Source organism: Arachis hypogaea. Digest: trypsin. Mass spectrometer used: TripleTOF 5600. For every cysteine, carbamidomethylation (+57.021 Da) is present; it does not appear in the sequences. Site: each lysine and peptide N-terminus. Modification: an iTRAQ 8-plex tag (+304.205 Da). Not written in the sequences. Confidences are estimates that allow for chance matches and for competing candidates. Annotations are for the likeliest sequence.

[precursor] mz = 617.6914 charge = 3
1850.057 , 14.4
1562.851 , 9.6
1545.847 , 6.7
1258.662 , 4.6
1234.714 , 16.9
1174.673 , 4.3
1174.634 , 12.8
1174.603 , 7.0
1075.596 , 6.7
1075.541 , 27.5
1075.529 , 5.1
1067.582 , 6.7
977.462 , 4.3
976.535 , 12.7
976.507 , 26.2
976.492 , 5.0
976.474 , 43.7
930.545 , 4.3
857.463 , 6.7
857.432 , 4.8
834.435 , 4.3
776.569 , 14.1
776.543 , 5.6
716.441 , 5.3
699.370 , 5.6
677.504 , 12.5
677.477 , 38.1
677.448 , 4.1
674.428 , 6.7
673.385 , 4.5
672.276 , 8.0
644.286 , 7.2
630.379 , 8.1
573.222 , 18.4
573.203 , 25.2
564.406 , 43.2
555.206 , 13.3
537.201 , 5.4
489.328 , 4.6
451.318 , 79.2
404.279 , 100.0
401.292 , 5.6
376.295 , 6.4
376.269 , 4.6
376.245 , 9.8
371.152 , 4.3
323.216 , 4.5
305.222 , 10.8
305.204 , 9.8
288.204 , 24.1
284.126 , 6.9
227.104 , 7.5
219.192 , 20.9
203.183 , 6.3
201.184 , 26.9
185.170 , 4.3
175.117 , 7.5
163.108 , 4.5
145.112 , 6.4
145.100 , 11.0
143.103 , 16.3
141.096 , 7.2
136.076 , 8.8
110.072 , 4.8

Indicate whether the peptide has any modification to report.
The answer is no.

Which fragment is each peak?
284.126 [int(PEG)]; 371.152 [int(PEGS)]; 376.295 [a1]; 404.279 [b1]; 451.318 [y1]; 564.406 [y2]; 573.222 [int(PEGSSD)]; 630.379 [b3]; 677.477 [y3]; 776.543 [y4]; 976.492 [b7]; 1075.541 [b8]; 1174.634 [b9]

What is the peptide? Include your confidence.
VPEGSSDVVLLK 99%

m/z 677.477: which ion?
m/z 677.477 is y3: the last 3 residues (LLK), charge 1+.

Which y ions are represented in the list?
y1, y2, y3 and y4.